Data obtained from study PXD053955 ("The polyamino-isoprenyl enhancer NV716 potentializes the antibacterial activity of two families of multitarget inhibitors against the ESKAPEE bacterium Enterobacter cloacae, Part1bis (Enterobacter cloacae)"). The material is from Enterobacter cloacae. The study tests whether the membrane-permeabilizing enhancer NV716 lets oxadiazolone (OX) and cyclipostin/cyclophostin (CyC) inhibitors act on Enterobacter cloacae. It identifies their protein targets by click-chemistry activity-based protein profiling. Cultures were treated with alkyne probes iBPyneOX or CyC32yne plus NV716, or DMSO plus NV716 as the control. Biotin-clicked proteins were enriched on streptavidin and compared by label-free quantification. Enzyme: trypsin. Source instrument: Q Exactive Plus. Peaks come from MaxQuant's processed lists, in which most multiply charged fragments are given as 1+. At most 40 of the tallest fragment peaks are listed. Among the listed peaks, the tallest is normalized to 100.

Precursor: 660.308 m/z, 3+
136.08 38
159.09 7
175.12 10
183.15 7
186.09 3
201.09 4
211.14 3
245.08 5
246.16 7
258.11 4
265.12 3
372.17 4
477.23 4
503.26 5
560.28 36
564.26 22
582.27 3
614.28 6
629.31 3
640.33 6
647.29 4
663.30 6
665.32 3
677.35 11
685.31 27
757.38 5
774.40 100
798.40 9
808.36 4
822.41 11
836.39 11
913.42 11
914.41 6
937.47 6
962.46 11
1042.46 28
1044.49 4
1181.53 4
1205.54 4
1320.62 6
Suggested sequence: SFHGANALDEYPLSSNEK [0.99]
Mods: none
Chemical formula: C86H127N23O31
Matched intensity: 67%
Bond coverage: 10 of 17
Precursor neutral mass: 1977.902 Da
Labelled peaks:
136.08 38 imm. Y
159.09 7 unassigned
175.12 10 unassigned
183.15 7 int(PL-CO)
186.09 3 int(AN)
201.09 4 unassigned
211.14 3 int(PL)
245.08 5 int(DE)
246.16 7 unassigned
258.11 4 unassigned
265.12 3 unassigned
372.17 4 b3
477.23 4 y4
503.26 5 unassigned
560.28 36 unassigned
564.26 22 y5
582.27 3 y10-H2O^2
614.28 6 b6
629.31 3 unassigned
640.33 6 unassigned
647.29 4 unassigned
663.30 6 unassigned
665.32 3 unassigned
677.35 11 y6
685.31 27 b7
757.38 5 y7-NH3
774.40 100 y7
798.40 9 b8
808.36 4 unassigned
822.41 11 unassigned
836.39 11 unassigned
913.42 11 b9
914.41 6 unassigned
937.47 6 y8
962.46 11 unassigned
1042.46 28 b10
1044.49 4 unassigned
1181.53 4 y10
1205.54 4 b11
1320.62 6 unassigned